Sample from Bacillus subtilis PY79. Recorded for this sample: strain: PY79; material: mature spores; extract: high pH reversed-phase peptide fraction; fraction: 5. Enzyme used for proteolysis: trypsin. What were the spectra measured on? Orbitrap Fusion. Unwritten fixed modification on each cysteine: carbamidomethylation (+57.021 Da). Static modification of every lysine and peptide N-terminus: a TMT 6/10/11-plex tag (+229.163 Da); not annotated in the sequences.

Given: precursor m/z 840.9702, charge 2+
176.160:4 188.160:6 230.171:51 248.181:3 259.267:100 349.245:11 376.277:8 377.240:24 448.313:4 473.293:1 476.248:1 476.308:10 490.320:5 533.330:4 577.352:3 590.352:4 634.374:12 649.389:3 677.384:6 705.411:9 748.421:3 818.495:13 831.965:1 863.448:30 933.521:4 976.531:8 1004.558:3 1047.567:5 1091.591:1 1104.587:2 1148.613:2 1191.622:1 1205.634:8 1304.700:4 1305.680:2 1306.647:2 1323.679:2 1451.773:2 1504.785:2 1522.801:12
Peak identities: y1 376.277; y2 490.320; y3 577.352; y4 634.374; y5 705.411; y6 818.495; y7 933.521; y8 1004.558; y9 1091.591; y10 1148.613; y11 1205.634; y12 1304.700; b1 377.240; b2 476.308; b3 533.330; b4 590.352; b5 677.384; b6 748.421; b7 863.448; b8 976.531; b9 1047.567; b10 1104.587; b11 1191.622; y2-NH3 473.293; a1 349.245; a2 448.313; a5 649.389; precursor-H2O++ 831.965; intact tag 230.171
Proposed peptide: FVGGSADLAGSNK
Match probability: 99%
Next best: none
Formula: C68[13C]8H123N17[15N]2O23
Calculated mass: 1679.9248 Da
Matched intensity: 64%
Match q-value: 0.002
Taxon: Bacillus subtilis
Measured neutral mass: 1679.926 Da
Cleavage: one end was not made by the enzyme